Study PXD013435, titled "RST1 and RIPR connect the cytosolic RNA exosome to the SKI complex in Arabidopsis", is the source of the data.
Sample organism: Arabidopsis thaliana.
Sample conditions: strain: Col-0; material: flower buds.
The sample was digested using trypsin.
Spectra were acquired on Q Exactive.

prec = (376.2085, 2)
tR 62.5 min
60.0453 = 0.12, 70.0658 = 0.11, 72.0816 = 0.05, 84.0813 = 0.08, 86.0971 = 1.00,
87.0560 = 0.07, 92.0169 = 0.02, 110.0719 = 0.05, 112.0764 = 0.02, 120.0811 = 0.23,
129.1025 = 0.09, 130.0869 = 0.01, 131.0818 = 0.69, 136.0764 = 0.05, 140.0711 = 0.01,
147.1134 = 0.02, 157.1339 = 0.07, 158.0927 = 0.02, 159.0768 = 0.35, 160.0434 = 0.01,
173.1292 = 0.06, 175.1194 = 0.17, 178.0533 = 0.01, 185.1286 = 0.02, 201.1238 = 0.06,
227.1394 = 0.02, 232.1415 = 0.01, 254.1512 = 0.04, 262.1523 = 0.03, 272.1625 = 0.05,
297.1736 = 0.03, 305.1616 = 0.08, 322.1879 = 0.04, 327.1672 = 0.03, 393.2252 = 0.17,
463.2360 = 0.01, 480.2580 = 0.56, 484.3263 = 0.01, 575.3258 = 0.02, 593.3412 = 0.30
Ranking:
#1 SALSAFR (secure)
PTMs: none
Matched intensity: 85%
Cleavages seen: 5 of 6
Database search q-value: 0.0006
Neutral mass: 750.402 Da
Matched peaks:
60.0453: a1
86.0971: imm L/I
120.0811: imm F
131.0818: a2
157.1339: int AL-CO
158.0927: y1-NH3
159.0768: b2
173.1292: int LS-CO
175.1194: y1
185.1286: int AL
201.1238: int LS
254.1512: b3-H2O
272.1625: b3
297.1736: y5(2+)
305.1616: y2-NH3
322.1879: y2
393.2252: y3
463.2360: y4-NH3
480.2580: y4
575.3258: y5-H2O
593.3412: y5